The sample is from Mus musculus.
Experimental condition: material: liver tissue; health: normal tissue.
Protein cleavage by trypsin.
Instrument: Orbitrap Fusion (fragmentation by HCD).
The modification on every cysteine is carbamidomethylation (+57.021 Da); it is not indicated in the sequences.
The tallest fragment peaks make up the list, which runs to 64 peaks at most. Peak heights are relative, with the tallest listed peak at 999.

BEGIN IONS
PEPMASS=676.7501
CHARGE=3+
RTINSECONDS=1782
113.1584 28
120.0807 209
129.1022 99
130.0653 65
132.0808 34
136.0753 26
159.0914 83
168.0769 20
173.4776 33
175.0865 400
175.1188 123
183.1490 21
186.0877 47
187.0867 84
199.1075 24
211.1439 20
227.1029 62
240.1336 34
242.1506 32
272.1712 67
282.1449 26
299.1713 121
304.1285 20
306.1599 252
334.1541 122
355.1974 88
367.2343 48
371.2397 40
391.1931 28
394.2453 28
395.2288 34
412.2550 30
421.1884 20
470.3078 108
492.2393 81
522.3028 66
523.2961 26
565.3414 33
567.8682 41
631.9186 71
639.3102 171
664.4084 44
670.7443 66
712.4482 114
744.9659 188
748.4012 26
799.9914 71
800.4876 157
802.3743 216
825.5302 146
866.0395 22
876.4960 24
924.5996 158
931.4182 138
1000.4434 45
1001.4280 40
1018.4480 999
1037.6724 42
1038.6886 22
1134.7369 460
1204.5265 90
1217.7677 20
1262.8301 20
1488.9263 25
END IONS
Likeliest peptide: QGLLQPEKPIVLK[GG]VVPR
Posterior probability: 0.50
Other possibilities: QGILQPEKPIVLK[GG]VVPR, 0.50
Measured neutral mass: 2027.228 Da
What each peak is, taking the likeliest candidate: y1 = 175.12; y2 = 272.17; y3 = 371.24; y4 = 470.31; y5 = 712.45; y6 = 825.53; y7 = 924.60; y9 = 1134.74; y9++ = 567.87; y10 = 1262.83; y10++ = 631.92; y12 = 1488.93; y12++ = 744.97; b2 = 186.09; b3 = 299.17; b4 = 412.26; y13-H2O++ = 799.99; y13-NH3++ = 800.49; b2-H2O = 168.08; b3-NH3 = 282.14; b4-H2O = 394.25; b4-NH3 = 395.23; b5-H2O = 522.30; b7-H2O = 748.40; b8-H2O = 876.50; precursor-H2O+++ = 670.74; PEK internal = 355.20
Likely co-fragmented peptide: FWSEYFTTDR, charge 2, m/z 676.30; its peaks: b2 = 334.15; y3 = 391.19; b3 = 421.19; y4 = 492.24; y5 = 639.31; y6 = 802.37; y7 = 931.42; y8 = 1018.45; y9 = 1204.53